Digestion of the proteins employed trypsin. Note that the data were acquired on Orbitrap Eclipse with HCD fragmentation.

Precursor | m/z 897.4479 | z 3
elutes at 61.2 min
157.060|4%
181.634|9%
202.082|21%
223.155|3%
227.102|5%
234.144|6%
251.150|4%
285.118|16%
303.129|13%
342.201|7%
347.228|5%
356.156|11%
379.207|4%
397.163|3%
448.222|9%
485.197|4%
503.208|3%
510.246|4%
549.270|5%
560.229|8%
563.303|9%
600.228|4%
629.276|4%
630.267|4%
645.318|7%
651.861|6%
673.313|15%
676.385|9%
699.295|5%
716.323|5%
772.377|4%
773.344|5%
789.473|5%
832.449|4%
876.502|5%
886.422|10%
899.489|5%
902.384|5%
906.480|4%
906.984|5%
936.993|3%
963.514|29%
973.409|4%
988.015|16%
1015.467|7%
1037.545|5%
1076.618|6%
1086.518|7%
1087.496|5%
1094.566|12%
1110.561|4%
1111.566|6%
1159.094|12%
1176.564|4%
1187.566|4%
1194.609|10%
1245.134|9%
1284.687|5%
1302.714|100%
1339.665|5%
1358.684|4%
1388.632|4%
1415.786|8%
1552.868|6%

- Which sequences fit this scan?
  SNTAENVYMQHIPEISSLLTDLSK (0.99)

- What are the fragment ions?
  234.14 → y2
347.23 → y3
563.30 → y5
676.39 → y6
789.47 → y7
876.50 → y8
1076.62 → y10
1302.71 → y12
651.86 → y12 2+
1415.79 → y13
1552.87 → y14
906.48 → y16 2+
988.02 → y17 2+
1037.55 → y18 2+
1094.57 → y19 2+
1159.09 → y20 2+
1194.61 → y21 2+
1245.13 → y22 2+
202.08 → b2
303.13 → b3
503.21 → b5
716.32 → b7
1388.63 → b12
832.45 → y15-NH3 2+
285.12 → b3-H2O
356.16 → b4-H2O
485.20 → b5-H2O
600.23 → b6-NH3
699.30 → b7-NH3
629.28 → b11-H2O 2+
223.16 → int. HI-CO
227.10 → int. PE
251.15 → int. HI
379.21 → int. QHI
397.16 → int. MQH
510.25 → int. MQHI
560.23 → int. YMQH
906.98 → y16 2+ 13C

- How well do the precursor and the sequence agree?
  -1.9 ppm, based on a calculated m/z of 897.4496.

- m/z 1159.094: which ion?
  Ion y20 2+ is the peak at m/z 1159.094: the last 20 residues (ENVYMQHIPEISSLLTDLSK), charge 2+.

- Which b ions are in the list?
  b2, b3, b5, b7 and b12.